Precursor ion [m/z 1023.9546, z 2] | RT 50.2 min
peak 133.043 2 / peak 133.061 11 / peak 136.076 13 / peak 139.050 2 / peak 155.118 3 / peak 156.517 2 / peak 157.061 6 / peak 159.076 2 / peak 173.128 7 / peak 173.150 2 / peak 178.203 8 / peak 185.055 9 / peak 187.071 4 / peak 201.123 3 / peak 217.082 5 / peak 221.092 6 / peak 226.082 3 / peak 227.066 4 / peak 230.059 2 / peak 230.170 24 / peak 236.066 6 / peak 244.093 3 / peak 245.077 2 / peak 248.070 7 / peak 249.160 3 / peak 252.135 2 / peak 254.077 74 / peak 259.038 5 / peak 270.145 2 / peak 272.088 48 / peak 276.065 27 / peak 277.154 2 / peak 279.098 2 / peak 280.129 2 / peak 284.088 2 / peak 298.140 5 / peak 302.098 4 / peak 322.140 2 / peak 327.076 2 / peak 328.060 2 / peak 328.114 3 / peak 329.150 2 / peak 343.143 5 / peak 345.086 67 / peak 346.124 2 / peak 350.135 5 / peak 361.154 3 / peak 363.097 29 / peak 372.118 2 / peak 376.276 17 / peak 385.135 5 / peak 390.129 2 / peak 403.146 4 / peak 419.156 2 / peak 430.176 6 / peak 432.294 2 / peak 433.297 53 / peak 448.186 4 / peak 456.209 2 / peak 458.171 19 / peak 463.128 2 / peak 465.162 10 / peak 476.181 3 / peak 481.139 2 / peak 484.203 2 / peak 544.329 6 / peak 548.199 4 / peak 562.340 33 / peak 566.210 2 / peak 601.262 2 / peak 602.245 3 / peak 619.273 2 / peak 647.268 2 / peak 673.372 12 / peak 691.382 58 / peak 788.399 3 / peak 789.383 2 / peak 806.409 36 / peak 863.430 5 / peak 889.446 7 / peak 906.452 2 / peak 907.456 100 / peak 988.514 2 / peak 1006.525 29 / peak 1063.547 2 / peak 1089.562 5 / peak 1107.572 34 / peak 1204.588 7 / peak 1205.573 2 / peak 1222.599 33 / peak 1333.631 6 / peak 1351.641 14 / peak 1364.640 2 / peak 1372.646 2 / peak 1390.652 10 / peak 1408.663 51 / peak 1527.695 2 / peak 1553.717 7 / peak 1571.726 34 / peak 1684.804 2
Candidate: DC[Carbamidomethyl]SIYGEDTVTDEEGK[TMT6plex]
Estimated confidence: near certain
Elemental formula: C81[13C]4H132N19[15N]O36S
Theoretical neutral mass: 2045.8938 Da
Backbone bonds with an ion: 14 of 15
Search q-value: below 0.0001
Ions assigned:
y6: 907.456
b3-H2O: 345.086
y4: 691.382
y2: 433.297
y11: 1408.663
y5: 806.409
y8: 1107.572
y12: 1571.726
y9: 1222.599
y3: 562.340
y7: 1006.525
b3: 363.097
b2: 276.065
intact tag: 230.170
b4-H2O: 458.171
y1: 376.276
y10: 1351.641
imm(Y): 136.076
y4-H2O: 673.372
y11-H2O: 1390.652
internal YGED: 465.162
a2: 248.070
y12-H2O: 1553.717
internal SI-CO: 173.128
y9-H2O: 1204.588
y6-H2O: 889.446
internal YG: 221.092
y10-H2O: 1333.631
y3-H2O: 544.329
internal YGE: 350.135
internal C[Carbamidomethyl]SI-H2O: 343.143
y8-H2O: 1089.562
internal DT: 217.082
internal ED-H2O: 227.066
internal GED: 302.098
a4: 448.186
internal GEDT: 403.146
internal GE: 187.071
internal SI: 201.123
y5-H2O: 788.399
internal EDT-H2O: 328.114
internal C[Carbamidomethyl]SI: 361.154
internal IY-CO: 249.160
b4: 476.181
internal GE-CO: 159.076
internal GED-H2O: 284.088
internal EDT: 346.124
y5-NH3: 789.383
y9-NH3: 1205.573
internal IY: 277.154
y7-H2O: 988.514
y13: 1684.804
internal ED: 245.077
imm(C(cam)): 133.043

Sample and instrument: The sample originates from Mus musculus. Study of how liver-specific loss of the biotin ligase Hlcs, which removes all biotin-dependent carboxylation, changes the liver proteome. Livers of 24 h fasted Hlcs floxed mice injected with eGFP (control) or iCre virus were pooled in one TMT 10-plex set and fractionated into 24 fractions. Experimental condition: run type: fraction series; material: liver; genotype: Hlcs floxed; time: 24 h fasted; tmt mix: eGFP-injected control and iCre-injected Hlcs liver knockout; fraction: 24. Digestion protease: trypsin. These are HCD spectra acquired on Orbitrap Fusion Lumos.